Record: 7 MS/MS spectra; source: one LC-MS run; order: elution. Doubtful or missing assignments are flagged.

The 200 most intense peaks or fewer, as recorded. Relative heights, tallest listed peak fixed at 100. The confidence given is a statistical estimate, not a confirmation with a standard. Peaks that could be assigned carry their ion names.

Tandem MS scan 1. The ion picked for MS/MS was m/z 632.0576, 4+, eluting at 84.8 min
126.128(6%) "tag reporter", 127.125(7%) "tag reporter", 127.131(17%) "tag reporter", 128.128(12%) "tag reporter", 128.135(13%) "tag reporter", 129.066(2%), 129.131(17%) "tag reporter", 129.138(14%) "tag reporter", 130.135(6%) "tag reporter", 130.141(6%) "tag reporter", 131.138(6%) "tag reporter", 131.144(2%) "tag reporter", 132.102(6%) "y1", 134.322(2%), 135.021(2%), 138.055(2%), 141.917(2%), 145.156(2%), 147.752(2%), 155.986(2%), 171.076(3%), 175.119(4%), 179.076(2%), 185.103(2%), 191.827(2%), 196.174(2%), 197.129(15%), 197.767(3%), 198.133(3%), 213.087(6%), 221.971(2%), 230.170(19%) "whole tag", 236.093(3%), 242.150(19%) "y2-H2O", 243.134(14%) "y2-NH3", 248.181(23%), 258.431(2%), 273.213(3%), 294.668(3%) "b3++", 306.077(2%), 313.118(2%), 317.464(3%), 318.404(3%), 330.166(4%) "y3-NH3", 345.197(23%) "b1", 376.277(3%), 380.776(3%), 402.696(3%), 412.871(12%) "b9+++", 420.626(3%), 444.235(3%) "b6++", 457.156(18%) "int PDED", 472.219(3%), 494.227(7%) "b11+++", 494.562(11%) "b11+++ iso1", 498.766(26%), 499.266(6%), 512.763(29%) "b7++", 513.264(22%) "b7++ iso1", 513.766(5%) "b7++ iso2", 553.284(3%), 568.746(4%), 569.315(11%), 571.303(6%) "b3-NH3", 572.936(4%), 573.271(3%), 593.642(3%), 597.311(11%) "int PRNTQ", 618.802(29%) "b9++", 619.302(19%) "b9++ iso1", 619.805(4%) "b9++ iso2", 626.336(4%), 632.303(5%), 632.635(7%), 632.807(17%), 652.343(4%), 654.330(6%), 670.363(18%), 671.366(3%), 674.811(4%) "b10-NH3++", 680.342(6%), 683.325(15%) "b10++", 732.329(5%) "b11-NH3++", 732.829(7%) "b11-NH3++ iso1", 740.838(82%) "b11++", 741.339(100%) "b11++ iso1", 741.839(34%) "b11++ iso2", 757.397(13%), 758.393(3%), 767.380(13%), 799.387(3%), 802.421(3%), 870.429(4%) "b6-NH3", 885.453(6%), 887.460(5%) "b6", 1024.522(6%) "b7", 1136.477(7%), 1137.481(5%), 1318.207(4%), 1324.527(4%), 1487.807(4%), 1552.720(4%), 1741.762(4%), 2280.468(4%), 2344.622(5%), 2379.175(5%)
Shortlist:
- (tmt)-DSRPMAHPDEDPRNTQTSQI as its M+1 isotope (prob. 90%)

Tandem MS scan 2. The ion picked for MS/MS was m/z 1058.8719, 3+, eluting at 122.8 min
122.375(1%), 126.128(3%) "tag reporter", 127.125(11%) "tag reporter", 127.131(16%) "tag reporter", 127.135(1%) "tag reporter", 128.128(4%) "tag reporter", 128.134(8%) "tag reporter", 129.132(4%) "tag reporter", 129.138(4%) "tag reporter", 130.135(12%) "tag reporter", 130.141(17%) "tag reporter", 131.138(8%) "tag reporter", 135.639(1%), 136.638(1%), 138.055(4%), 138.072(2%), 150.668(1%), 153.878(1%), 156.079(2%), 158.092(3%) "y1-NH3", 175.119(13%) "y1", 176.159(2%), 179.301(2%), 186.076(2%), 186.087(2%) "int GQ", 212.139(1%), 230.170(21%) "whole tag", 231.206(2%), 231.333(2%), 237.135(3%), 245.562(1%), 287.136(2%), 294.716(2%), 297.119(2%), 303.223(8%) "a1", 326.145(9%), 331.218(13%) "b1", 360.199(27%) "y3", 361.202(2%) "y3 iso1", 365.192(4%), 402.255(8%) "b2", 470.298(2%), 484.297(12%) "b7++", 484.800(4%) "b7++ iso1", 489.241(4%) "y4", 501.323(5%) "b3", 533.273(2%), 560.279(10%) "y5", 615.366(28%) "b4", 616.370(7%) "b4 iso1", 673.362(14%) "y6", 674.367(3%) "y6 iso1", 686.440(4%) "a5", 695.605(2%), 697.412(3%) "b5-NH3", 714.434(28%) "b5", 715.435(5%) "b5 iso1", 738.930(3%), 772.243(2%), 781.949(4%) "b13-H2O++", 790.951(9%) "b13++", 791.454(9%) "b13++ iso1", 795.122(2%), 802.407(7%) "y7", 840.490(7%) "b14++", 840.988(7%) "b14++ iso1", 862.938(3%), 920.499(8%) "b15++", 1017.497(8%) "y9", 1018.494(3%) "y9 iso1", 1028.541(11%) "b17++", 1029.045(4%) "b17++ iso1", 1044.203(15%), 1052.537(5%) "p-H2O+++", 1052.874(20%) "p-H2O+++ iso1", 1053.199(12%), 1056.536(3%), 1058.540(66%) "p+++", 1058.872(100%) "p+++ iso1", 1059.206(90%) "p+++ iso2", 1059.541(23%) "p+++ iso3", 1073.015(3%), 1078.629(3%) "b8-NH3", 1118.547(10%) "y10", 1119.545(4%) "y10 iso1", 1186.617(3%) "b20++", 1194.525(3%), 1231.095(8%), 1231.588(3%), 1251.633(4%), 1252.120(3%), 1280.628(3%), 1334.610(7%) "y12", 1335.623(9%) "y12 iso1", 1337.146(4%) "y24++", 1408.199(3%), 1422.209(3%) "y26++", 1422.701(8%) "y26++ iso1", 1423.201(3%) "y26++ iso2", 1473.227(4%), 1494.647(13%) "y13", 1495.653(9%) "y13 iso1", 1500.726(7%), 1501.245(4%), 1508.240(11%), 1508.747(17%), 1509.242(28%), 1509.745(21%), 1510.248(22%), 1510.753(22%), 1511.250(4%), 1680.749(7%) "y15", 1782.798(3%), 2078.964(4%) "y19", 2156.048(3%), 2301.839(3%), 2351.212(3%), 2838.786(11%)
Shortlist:
- (tmt)-TAVNVPRQPTVTSVC(cam)SETSQELAEGQR as its M+1 isotope (prob. 99%)

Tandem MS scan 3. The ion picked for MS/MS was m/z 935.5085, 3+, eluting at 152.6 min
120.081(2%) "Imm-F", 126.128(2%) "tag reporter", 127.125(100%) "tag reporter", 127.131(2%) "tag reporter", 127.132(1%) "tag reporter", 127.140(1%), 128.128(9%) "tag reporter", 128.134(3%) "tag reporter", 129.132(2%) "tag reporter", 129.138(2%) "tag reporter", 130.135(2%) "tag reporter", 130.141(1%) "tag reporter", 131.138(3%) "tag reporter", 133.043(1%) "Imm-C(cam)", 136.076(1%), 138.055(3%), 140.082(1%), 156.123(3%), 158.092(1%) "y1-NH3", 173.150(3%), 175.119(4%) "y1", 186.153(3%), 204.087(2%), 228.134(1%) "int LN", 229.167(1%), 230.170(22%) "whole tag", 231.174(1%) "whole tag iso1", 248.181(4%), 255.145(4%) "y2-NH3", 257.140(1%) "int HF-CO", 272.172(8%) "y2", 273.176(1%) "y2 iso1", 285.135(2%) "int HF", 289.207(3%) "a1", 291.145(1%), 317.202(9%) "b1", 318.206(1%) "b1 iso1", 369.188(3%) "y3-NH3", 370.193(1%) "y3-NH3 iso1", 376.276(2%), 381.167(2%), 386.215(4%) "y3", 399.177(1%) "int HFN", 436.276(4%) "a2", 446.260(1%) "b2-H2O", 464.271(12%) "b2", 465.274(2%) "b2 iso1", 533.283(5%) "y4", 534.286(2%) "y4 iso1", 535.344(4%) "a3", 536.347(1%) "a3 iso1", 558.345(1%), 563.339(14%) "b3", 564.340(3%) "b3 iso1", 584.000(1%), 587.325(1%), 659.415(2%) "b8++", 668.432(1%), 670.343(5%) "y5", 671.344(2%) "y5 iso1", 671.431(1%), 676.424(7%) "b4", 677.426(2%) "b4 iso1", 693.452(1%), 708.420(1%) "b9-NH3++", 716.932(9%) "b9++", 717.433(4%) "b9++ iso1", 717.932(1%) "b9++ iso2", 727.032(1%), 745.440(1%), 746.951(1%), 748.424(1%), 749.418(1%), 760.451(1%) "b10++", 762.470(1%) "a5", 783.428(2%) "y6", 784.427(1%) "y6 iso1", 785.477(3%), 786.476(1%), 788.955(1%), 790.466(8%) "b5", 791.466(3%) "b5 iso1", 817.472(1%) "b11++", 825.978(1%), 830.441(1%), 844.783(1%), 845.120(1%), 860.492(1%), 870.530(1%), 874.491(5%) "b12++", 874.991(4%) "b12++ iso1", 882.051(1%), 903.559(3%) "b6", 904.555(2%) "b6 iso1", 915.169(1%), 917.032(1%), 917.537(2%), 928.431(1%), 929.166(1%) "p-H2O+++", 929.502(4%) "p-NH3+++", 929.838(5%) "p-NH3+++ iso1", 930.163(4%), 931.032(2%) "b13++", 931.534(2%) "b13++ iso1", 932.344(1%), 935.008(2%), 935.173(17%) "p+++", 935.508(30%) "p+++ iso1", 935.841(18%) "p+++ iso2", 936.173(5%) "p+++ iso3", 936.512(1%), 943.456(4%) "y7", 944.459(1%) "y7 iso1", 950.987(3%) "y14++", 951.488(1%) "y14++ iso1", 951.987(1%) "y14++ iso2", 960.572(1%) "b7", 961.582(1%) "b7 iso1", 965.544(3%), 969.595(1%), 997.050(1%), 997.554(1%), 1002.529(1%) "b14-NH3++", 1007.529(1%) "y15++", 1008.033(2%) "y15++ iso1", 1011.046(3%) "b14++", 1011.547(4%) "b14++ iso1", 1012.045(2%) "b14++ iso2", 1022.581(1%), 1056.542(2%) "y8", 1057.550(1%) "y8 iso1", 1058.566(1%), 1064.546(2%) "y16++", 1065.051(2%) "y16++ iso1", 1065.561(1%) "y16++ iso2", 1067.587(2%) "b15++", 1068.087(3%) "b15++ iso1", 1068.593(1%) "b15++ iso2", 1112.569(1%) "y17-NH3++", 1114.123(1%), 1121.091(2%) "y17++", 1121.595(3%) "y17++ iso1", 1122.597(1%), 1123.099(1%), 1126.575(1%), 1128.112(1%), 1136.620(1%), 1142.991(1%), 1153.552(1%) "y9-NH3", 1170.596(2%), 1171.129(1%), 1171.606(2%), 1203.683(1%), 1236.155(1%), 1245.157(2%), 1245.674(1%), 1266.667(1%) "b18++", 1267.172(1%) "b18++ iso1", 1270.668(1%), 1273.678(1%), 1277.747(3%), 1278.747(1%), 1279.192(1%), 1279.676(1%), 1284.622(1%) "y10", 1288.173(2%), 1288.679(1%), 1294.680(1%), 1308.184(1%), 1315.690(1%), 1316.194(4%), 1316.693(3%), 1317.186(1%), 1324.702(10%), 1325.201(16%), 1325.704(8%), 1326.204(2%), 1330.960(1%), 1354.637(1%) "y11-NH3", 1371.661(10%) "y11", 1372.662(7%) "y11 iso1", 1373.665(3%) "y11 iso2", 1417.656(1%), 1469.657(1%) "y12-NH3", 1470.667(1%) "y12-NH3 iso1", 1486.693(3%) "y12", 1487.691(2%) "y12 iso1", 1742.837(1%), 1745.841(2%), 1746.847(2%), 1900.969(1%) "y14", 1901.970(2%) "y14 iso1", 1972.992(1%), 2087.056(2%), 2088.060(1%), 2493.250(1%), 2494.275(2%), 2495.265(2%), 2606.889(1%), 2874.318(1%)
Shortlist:
- (tmt)-SFVLNLGK(tmt)DSNNLC(cam)LHFNPR as its M+1 isotope (prob. 99%)

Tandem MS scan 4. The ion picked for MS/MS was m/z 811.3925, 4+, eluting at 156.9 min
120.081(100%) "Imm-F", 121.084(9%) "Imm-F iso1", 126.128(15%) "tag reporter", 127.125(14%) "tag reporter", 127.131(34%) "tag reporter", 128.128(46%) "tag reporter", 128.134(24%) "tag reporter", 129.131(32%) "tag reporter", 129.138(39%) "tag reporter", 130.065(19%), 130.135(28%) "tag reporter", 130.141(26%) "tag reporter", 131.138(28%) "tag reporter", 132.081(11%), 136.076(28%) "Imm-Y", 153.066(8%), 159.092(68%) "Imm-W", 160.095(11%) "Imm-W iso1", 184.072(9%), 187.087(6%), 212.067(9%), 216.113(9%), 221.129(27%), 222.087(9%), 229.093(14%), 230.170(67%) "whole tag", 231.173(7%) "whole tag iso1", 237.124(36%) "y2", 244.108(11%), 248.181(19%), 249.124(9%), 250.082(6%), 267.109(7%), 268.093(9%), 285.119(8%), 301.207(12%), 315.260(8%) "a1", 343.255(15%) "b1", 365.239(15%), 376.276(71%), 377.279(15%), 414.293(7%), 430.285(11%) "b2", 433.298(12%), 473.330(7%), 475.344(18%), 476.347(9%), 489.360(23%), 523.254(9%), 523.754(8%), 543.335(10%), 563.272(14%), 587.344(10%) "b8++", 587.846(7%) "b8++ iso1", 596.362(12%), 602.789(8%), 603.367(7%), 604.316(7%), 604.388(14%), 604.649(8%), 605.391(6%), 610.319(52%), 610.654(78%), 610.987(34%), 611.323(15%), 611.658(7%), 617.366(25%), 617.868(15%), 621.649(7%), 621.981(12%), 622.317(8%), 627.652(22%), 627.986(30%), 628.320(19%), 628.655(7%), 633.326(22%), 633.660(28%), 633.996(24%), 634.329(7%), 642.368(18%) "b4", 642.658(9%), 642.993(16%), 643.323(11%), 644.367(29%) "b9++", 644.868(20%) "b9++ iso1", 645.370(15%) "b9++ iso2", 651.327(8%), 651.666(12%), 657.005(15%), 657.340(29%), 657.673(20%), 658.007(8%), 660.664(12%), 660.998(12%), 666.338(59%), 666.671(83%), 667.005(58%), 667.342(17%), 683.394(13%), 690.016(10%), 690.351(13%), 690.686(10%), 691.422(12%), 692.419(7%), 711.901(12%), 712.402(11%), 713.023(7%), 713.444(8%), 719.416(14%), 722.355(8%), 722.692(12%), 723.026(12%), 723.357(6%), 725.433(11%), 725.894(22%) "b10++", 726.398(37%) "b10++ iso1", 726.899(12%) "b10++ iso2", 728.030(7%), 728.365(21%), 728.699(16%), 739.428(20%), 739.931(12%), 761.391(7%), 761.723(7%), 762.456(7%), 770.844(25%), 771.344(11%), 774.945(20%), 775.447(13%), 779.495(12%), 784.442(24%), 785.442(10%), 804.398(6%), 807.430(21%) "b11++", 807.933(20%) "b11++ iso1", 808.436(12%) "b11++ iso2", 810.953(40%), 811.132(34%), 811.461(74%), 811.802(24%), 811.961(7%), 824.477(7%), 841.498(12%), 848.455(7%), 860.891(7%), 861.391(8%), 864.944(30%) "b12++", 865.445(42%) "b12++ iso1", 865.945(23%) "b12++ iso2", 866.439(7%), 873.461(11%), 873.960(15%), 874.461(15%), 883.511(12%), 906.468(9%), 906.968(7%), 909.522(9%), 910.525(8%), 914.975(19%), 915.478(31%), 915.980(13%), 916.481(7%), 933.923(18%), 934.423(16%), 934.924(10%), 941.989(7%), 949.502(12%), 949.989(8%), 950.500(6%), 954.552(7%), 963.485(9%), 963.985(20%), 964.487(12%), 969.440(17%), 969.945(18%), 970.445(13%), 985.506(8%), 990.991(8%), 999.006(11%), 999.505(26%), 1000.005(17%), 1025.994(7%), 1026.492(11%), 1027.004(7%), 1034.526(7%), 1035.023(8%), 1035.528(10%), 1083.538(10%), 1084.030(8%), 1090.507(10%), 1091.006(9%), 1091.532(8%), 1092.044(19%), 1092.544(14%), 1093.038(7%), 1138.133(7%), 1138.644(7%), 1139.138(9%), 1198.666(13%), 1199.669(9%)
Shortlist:
- (tmt)-ISPDRVYINYYDM(ox)NAANVGWNNSTFA as its M+2 isotope (prob. 65%)
- (tmt)-ISPDRVYINYYDMNAANVGW(ox)NNSTFA as its M+2 isotope (prob. 5%)
The doubt is over which residue is modified.

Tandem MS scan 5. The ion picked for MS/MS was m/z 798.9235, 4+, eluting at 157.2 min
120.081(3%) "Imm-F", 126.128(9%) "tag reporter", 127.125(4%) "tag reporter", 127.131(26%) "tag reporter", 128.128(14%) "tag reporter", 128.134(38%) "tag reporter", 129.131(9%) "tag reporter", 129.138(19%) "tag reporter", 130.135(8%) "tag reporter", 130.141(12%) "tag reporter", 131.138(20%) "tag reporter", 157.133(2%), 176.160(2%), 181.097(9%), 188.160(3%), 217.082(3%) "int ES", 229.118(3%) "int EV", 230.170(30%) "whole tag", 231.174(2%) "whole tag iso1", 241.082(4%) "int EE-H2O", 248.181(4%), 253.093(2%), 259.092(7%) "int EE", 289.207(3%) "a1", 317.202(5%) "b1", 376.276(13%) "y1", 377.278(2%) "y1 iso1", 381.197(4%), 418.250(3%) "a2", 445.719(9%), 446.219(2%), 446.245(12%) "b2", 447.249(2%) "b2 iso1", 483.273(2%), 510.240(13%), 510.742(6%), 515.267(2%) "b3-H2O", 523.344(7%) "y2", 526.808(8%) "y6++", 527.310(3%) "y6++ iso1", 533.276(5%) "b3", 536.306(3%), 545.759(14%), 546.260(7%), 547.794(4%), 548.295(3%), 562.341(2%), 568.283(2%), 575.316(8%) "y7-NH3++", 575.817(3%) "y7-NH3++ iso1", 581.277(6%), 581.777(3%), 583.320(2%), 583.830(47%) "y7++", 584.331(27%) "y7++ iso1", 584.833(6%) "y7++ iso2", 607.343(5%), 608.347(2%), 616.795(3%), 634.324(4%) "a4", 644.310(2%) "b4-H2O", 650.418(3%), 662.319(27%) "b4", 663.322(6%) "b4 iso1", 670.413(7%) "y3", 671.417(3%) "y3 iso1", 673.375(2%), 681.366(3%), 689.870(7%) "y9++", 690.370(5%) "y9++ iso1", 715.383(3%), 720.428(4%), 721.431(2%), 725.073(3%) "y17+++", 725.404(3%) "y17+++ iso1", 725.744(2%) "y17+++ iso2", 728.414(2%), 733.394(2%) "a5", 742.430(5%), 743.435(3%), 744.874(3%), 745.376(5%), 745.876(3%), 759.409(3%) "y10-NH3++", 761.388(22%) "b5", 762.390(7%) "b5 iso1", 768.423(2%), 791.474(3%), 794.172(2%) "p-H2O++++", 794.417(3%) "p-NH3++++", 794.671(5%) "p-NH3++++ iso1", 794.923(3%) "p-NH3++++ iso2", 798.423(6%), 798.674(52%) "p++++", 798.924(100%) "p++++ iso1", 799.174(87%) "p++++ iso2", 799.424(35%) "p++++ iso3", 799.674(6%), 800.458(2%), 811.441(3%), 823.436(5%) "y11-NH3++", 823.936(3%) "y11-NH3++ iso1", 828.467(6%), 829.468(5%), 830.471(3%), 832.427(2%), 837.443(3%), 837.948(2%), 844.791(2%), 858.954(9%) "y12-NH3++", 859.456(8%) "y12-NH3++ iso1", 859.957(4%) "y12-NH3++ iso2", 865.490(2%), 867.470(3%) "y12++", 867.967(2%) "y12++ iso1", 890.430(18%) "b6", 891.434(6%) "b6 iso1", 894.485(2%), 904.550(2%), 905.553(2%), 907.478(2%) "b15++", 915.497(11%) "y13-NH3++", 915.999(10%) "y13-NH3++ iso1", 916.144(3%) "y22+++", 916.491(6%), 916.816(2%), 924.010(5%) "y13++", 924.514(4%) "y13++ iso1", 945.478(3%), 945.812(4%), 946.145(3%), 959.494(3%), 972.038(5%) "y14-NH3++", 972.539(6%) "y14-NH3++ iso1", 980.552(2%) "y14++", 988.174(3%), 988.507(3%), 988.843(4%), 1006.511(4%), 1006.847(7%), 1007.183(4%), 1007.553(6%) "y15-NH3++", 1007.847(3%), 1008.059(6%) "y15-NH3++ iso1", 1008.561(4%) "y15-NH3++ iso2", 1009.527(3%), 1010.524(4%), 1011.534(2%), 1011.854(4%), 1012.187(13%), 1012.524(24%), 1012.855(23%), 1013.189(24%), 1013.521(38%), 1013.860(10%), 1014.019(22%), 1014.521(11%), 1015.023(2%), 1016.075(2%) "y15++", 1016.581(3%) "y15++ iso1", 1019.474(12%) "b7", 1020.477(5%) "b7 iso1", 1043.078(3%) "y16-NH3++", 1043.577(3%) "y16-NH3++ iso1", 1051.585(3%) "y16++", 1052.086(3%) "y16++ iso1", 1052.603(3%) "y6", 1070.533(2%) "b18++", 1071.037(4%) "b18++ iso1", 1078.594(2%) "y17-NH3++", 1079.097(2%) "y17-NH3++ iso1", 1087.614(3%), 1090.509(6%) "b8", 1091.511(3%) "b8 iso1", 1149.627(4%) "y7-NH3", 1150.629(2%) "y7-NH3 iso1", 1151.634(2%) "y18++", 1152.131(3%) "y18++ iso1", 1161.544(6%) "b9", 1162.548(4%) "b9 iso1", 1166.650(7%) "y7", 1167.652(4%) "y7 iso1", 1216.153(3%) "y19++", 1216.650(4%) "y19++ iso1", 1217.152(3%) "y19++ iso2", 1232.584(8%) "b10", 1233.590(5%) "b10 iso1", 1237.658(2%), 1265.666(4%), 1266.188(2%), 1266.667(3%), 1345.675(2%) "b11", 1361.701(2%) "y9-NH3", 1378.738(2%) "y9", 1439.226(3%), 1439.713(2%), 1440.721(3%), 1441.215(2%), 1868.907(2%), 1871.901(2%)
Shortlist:
- (tmt)-SESEVEEAAAIIAQRPDNPREFFK(tmt) as its M+1 isotope (prob. 99%)

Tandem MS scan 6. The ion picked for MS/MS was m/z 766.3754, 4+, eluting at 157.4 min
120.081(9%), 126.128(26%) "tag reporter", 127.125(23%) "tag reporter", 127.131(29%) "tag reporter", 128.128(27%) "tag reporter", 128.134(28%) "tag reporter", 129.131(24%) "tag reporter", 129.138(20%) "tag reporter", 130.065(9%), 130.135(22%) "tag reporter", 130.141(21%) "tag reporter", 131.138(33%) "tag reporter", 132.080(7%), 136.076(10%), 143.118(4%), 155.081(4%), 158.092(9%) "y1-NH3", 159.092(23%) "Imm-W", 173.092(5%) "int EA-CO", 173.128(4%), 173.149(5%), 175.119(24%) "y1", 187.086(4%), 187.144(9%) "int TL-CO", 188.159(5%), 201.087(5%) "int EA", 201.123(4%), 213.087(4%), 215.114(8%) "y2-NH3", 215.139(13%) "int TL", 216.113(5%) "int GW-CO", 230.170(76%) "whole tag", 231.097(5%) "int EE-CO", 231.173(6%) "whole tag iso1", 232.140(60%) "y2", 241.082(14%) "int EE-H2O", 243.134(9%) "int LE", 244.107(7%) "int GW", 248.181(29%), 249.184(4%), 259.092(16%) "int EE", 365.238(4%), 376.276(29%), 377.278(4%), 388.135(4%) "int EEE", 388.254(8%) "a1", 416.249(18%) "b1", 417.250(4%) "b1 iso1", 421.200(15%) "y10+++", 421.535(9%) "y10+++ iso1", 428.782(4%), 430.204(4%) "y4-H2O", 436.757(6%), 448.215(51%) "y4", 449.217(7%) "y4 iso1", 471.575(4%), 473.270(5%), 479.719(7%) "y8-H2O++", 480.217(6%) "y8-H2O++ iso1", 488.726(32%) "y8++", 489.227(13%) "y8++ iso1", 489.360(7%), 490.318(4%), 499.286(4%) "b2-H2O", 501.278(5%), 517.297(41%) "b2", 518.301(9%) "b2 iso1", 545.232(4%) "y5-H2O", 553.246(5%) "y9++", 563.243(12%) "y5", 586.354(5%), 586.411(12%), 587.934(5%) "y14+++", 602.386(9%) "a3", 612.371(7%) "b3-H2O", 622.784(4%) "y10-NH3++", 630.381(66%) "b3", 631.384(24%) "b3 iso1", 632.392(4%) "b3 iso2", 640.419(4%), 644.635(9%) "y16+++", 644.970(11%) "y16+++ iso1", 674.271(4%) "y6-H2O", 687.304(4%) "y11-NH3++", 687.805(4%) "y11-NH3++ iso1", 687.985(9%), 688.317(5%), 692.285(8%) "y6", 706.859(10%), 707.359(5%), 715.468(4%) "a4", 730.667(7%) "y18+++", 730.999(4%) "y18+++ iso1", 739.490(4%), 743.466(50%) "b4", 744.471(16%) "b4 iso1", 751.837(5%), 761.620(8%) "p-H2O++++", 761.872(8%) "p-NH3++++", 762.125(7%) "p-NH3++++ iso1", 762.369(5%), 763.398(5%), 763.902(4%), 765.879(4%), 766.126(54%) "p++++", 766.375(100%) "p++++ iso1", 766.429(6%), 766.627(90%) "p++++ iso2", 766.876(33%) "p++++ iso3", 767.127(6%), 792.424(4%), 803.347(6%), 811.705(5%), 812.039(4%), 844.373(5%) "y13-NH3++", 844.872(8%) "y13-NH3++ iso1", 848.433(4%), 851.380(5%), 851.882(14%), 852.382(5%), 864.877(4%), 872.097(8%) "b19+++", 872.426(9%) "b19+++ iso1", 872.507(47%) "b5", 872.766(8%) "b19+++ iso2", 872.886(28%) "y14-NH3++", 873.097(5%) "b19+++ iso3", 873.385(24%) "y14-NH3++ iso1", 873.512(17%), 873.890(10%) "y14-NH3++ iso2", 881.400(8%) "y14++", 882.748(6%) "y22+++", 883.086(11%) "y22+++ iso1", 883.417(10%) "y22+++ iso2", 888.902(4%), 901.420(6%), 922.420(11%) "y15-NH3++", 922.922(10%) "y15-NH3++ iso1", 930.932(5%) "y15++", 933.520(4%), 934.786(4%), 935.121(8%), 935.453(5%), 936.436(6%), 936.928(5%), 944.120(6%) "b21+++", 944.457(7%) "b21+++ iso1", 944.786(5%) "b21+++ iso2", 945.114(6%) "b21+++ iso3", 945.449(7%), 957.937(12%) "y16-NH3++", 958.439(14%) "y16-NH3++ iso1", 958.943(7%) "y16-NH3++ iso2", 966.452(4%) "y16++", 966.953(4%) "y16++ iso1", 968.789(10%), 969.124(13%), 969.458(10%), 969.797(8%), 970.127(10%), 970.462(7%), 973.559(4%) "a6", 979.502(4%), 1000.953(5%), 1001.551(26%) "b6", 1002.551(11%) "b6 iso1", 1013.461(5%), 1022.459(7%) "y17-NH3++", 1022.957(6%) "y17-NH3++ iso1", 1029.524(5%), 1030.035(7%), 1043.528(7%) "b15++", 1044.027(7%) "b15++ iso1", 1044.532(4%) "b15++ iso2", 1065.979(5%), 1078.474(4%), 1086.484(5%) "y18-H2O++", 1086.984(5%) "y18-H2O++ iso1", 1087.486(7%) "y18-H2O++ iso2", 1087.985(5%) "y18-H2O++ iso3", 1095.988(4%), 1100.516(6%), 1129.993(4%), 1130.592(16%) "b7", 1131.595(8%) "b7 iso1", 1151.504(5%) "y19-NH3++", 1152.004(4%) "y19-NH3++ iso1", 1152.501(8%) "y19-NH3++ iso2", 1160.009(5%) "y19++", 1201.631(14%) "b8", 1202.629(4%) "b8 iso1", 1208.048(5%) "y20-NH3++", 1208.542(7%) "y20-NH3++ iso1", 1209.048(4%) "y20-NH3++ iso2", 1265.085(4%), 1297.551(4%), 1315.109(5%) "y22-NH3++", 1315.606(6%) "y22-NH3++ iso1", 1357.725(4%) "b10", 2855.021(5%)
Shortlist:
- (tmt)-WTLLEEEAVGWQEREQREDSEGR as its M+1 isotope (prob. 99%)

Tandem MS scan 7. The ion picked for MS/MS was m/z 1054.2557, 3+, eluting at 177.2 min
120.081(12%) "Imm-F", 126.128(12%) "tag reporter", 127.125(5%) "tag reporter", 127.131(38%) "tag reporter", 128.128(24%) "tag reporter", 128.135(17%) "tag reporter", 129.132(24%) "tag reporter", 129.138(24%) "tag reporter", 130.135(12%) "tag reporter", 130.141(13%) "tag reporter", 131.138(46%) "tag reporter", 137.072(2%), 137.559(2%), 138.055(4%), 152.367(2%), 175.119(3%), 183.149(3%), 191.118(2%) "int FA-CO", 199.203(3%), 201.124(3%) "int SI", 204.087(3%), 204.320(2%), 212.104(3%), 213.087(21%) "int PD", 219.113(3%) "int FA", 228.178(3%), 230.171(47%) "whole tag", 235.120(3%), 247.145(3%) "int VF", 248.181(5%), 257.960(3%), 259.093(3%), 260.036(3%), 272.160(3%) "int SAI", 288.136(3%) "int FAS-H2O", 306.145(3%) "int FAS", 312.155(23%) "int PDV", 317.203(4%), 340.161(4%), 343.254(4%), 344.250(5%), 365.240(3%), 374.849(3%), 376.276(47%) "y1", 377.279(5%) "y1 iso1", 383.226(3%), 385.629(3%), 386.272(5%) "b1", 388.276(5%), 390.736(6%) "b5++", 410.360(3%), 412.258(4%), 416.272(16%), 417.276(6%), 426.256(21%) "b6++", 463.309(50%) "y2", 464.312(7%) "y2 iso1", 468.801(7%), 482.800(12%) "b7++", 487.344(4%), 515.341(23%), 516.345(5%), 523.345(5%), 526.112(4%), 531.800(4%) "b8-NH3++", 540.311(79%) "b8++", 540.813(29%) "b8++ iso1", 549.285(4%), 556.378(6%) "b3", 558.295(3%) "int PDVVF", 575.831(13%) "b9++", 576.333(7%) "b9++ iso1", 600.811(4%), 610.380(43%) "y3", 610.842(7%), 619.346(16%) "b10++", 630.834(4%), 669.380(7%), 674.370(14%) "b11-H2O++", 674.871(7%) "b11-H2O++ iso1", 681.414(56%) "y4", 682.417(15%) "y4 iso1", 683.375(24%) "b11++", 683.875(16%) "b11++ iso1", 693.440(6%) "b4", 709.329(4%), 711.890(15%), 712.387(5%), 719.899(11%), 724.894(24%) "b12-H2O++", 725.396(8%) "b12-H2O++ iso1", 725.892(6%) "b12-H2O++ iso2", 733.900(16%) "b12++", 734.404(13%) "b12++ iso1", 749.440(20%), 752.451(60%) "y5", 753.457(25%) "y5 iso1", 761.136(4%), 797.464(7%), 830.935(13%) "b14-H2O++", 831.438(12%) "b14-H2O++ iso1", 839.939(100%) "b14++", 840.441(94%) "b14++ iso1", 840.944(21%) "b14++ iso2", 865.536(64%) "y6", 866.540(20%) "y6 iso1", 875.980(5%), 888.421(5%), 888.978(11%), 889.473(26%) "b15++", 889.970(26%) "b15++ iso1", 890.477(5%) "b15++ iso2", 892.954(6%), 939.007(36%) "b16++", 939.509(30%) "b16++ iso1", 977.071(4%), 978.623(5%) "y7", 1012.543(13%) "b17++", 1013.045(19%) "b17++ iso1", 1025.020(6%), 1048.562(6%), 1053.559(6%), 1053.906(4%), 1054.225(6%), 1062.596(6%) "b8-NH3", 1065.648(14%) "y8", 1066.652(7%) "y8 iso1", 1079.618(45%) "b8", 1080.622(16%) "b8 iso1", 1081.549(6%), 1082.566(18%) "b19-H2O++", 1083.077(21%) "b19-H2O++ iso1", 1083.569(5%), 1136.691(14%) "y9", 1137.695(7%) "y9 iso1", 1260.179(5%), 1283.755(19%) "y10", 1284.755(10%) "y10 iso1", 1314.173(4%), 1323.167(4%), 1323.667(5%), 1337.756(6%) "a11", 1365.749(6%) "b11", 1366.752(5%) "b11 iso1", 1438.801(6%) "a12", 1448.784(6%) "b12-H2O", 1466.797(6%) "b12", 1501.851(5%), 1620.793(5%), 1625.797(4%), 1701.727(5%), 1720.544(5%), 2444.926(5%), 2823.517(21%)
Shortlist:
- (tmt)-RGIHSAIDASQTPDVVFASILAAFSK(tmt) as its M+1 isotope (prob. 99%)

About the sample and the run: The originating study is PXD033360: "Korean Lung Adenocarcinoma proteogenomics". organism=Homo sapiens. Experimental condition: material: lung tissue; clinical group: never-smoker lung adenocarcinoma without EGFR or ALK alteration; extract: tryptic peptides, high-pH reversed-phase fraction, global proteome; fraction: 4. Proteins were cut into peptides with trypsin. Instrument = Q Exactive; fragmentation = HCD.